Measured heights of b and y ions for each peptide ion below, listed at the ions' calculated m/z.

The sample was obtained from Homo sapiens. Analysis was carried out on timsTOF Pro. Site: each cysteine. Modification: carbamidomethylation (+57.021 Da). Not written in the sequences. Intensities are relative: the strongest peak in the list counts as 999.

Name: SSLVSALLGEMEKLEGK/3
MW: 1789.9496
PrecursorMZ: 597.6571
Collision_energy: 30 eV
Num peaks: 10
333.177 385 y3
510.755 729 y9^2+
574.356 391 y5
623.839 513 y11^2+
658.377 607 b7
702.874 898 y13^2+
703.398 520 y6
834.439 999 y7
963.482 466 y8
1020.503 446 y9

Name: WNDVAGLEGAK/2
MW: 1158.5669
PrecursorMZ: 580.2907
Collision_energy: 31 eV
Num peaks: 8
404.214 999 y4
574.320 472 y6
643.283 149 b6
645.357 552 y7
744.425 484 y8
756.367 559 b7
859.452 366 y9
973.495 502 y10

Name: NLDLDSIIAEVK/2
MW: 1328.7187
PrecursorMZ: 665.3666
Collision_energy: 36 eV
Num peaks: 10
375.224 999 y3
446.261 687 y4
559.345 991 y5
658.304 710 b6
672.429 757 y6
759.461 398 y7
874.488 570 y8
987.572 827 y9
1084.552 234 b10
1102.599 468 y10

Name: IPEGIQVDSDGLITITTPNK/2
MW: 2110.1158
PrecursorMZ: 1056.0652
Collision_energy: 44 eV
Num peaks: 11
358.208 521 y3
510.292 777 b5
560.304 845 y5
638.351 196 b6
673.388 239 y6
737.419 675 b7
774.436 683 y7
852.446 999 b8
1054.505 521 b10
1337.695 504 b13
1374.711 213 y13

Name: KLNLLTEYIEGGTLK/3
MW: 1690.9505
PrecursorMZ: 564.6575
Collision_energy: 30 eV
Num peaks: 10
469.313 902 b4
475.287 470 y5
582.397 708 b5
604.330 999 y6
716.888 216 b13^2+
717.414 679 y7
812.488 917 b7
880.477 559 y8
975.551 611 b8
1088.635 835 b9

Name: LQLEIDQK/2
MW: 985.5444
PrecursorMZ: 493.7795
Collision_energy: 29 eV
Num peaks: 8
242.150 999 b2
275.171 430 y2
355.234 663 b3
390.198 273 y3
503.282 372 y4
632.325 654 y5
745.409 336 y6
873.468 367 y7